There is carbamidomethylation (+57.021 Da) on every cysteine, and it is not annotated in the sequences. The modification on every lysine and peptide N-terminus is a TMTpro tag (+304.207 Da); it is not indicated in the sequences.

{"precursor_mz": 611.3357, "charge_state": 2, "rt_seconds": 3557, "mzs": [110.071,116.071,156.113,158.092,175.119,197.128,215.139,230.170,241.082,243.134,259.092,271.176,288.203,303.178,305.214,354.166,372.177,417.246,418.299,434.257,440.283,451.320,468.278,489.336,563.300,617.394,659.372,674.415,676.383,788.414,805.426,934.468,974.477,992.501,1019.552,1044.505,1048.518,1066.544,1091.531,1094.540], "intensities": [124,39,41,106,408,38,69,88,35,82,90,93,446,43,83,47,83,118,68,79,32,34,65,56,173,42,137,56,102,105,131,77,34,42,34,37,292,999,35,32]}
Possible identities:
- EELEELR | about even, 60%
- EELEEIR | about even, 40%
Mass alone cannot separate the I and L versions.
Neutral mass: 1220.657 Da
Ion assignments, taking the likeliest candidate: 175.119 [y1 +R]; 288.203 [y2 +L]; 417.246 [y3 +E]; 659.372 [y5 +LE]; 788.414 [y6 +E]; 434.257 [b1 +E]; 563.300 [b2 +E]; 676.383 [b3 +L]; 805.426 [b4 +E]; 934.468 [b5 +E]; 158.092 [y1-17]; 271.176 [y2-17]; 215.139 [int. EL-28]; 241.082 [int. EE-18]; 243.134 [int. EL]; 259.092 [int. EE]; 354.166 [int. ELE-18]; 372.177 [int. ELE]; 305.214 [intact tag]

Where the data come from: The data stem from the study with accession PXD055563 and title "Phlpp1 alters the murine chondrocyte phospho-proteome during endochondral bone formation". organism=Mus musculus. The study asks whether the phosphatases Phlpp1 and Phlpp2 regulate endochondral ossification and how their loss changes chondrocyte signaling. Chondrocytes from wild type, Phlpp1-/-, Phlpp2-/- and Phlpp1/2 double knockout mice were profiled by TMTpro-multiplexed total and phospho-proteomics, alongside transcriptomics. Sample conditions: material: chondrocytes; extract: total protein (unenriched); fraction: 04. The peptides come from proteins digested with trypsin. Instrument = Orbitrap Fusion Lumos.